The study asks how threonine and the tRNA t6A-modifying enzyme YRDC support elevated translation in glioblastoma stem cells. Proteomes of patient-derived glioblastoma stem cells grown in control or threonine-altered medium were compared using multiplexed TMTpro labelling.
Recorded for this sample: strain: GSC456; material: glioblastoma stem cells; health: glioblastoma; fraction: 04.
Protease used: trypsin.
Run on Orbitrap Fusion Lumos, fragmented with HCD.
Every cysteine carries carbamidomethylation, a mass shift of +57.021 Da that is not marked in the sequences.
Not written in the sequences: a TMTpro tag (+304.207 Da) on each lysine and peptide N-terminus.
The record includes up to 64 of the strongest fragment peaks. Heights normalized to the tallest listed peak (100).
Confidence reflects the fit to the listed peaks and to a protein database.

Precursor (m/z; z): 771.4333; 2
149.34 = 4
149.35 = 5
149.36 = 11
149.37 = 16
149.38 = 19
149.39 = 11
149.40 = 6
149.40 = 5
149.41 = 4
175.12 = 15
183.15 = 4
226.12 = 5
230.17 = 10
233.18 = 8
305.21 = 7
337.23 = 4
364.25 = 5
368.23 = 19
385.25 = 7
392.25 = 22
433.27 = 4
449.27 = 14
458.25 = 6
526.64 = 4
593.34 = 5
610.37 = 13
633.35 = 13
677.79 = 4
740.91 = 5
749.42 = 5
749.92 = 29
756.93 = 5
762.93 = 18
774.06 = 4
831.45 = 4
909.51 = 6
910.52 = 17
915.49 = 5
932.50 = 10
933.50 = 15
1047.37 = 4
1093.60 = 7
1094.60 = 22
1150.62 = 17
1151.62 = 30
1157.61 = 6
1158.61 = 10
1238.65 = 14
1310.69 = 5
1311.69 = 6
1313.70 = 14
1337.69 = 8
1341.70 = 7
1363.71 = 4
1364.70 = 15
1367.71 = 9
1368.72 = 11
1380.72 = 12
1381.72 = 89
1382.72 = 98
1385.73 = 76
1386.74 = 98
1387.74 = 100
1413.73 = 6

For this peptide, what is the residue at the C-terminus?
Residue: arginine (R).

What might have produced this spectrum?
SGPSPTTPQPLR
Conf.: 99%

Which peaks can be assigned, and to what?
392.25  b1
368.23  y3-NH3
1150.62  y11
175.12  y1
449.27  b2
633.35  b4
610.37  y5
932.50  b7
385.25  y3
305.21  cleaved tag
1093.60  y10
1157.61  b9
909.51  y8
593.34  y5-NH3
364.25  a1
831.45  b6

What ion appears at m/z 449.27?
Assignment for m/z 449.27: b2, i.e. the first 2 residues (SG), charge 1+.

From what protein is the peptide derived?
Centrosomal protein of 170 kDa protein B (CEP170B, Q9Y4F5), residues 969 to 980.

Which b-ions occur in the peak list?
b1, b2, b4, b6, b7 and b9.

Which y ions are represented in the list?
y1, y3, y5, y8, y10 and y11.